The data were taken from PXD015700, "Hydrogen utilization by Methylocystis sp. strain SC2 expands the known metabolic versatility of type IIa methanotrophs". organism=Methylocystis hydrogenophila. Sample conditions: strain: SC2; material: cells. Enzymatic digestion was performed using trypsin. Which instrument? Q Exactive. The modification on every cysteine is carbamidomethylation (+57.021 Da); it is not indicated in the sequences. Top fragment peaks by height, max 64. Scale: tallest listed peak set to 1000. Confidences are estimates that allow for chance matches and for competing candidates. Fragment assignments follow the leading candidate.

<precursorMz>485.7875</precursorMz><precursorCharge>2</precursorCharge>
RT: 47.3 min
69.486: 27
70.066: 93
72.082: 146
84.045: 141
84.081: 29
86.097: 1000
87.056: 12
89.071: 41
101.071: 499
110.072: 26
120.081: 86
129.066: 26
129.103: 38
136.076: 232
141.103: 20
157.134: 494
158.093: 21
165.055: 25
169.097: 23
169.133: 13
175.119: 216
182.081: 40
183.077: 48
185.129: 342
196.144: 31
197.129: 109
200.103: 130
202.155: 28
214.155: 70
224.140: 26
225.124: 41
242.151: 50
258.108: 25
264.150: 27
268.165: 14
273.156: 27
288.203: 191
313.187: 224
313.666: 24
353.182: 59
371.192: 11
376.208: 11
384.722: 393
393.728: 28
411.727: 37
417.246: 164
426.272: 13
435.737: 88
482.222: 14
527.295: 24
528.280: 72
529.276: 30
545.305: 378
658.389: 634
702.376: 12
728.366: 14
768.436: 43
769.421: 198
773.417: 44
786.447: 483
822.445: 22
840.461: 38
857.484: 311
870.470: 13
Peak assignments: 175.12 (y1); 288.20 (y2); 417.25 (y3); 545.31 (y4); 273.16 (y4++); 658.39 (y5); 786.45 (y6); 393.73 (y6++); 857.48 (y7); 185.13 (b2); 313.19 (b3); 426.27 (b4); 158.09 (y1-NH3); 527.30 (y4-H2O); 528.28 (y4-NH3); 264.15 (y4-H2O++); 768.44 (y6-H2O); 769.42 (y6-NH3); 384.72 (y6-H2O++); 840.46 (y7-NH3); 157.13 (a2); 200.10 (int. AQ); 214.16 (int. QL-CO); 242.15 (int. QL); 258.11 (int. QE); 353.18 (int. LQE-H2O); 371.19 (int. LQE); 84.05 (imm. E-H2O); 86.10 (imm. L/I); 101.07 (imm. Q)
Assignment: LAQLQELR
Match confidence: secure, 99%
Calculated monoisotopic mass: 969.5607 Da; Intensity explained: 81%; Cleavages seen: 7 of 7; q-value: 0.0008; Precursor neutral mass: 969.560 Da; Order not shown by the fragments: none